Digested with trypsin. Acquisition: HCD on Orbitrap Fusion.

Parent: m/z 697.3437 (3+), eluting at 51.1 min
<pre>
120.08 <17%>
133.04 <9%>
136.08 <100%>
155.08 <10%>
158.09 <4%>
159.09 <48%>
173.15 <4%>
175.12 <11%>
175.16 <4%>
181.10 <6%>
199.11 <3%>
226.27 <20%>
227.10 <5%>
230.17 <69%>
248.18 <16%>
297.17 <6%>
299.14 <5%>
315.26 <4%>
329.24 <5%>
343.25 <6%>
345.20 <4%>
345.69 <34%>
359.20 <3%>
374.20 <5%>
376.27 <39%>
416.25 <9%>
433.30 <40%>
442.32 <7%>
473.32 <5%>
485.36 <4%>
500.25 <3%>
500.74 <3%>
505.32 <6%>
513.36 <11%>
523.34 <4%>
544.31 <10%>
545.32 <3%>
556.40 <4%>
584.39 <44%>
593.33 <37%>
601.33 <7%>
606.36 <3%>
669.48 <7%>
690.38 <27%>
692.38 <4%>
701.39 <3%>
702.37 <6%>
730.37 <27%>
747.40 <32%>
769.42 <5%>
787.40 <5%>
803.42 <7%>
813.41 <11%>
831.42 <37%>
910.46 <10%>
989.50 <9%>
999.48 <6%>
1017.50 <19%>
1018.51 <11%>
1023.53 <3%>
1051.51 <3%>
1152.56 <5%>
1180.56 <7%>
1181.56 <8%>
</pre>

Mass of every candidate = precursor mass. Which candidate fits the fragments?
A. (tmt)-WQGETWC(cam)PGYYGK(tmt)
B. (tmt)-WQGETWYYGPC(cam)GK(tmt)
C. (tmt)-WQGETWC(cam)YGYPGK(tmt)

It's B: (tmt)-WQGETWYYGPC(cam)GK(tmt). How many b and y ions does each candidate match? 8 for A, 16 for B and 8 for C.

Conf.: very strong
Peak assignments:
376.27: y1
433.30: y2
593.33: y3
297.17: y3++
690.38: y4
345.69: y4++
747.40: y5
374.20: y5++
910.46: y6
416.25: b1
544.31: b2
601.33: b3
730.37: b4
831.42: b5
1017.50: b6
1180.56: b7
813.41: b5-H2O
999.48: b6-H2O
803.42: a5
989.50: a6
1152.56: a7
155.08: internal GP
133.04: immonium C(cam)
136.08: immonium Y
159.09: immonium W
230.17: tag ion
1181.56: b7 isotope